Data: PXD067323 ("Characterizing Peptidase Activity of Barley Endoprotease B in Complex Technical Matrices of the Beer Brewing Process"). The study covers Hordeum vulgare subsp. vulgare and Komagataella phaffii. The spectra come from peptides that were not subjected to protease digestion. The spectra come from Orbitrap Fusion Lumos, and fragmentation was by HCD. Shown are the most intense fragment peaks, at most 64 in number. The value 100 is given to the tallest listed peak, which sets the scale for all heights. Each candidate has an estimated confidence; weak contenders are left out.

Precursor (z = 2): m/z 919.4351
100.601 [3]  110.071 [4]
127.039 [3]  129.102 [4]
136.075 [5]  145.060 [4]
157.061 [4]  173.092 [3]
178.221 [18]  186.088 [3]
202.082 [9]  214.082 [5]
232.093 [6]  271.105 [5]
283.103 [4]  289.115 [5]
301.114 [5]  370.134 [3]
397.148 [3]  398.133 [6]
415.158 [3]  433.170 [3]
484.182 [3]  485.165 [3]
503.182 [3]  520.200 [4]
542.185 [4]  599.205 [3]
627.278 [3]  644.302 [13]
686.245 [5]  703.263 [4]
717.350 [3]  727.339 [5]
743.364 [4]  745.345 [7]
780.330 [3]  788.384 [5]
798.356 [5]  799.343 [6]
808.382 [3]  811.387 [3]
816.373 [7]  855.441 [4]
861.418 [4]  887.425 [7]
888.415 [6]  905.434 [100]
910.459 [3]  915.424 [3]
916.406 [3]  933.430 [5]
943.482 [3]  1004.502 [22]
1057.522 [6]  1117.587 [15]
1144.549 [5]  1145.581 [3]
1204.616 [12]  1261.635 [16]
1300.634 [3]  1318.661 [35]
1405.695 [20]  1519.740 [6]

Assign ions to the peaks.
808.382 y8, 905.434 y9 +P, 1004.502 y10 +V, 1117.587 y11 +L, 1204.616 y12 +S, 1261.635 y13 +G, 1318.661 y14 +G, 1405.695 y15 +S, 1519.740 y16 +N, 145.060 b2 +SG, 232.093 b3 +S, 433.170 b5 +SN, 520.200 b6 +S, 933.430 b11, 887.425 y9-H2O, 888.415 y9-NH3, 214.082 b3-H2O, 301.114 b4-H2O, 415.158 b5-H2O, 703.263 b9-H2O, 915.424 b11-H2O, 916.406 b11-NH3, 173.092 int. TA, 202.082 int. SN, 271.105 int. SSN-H2O, 289.115 int. SSN, 644.302 int. PRTSSD

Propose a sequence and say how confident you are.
{"SGSSNSGGSLVPRTSSDTAA": "99%"}

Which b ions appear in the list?
b2, b3, b5, b6 and b11.

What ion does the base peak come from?
At m/z 905.434 the ion is y9, which denotes the last 9 residues (PRTSSDTAA), charge 1+.

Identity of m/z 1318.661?
The ion observed at m/z 1318.661 is y14. It represents the last 14 residues (GGSLVPRTSSDTAA), charge 1+.